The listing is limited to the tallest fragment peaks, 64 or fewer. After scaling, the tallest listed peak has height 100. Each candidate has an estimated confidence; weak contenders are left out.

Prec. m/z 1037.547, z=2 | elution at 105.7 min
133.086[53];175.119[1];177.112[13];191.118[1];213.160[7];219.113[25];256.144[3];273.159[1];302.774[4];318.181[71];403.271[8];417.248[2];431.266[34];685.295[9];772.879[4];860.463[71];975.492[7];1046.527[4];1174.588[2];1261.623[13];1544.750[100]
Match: AFVLVPWSQADPFAELAGR
Estimated probability: 99%
Modified residues: none
Calculated monoisotopic mass: 2073.0684 Da
Matched intensity: 82%
Cleavages seen: 10 of 18
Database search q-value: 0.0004
Observed mass: 2073.079 Da
Order not fixed by the main ion series: A1-F2, P6-W7, P12-G18
Marked peaks: 175.119 = y1, 860.463 = y8, 975.492 = y9, 1046.527 = y10, 1174.588 = y11, 1261.623 = y12, 1544.750 = y14, 772.879 = y14 2+, 219.113 = b2, 318.181 = b3, 431.266 = b4, 191.118 = a2, 403.271 = a4, 213.160 = int(VL), 685.295 = int(PWSQAD)

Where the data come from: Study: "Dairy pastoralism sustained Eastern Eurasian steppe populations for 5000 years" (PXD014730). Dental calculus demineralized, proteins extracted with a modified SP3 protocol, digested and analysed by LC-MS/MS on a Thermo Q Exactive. Sample conditions: organism: Homo sapiens (ancient); material: dental calculus; extract: demineralized, SP3 protein extraction. Digested with trypsin. The experiment used Q Exactive as its mass spectrometer.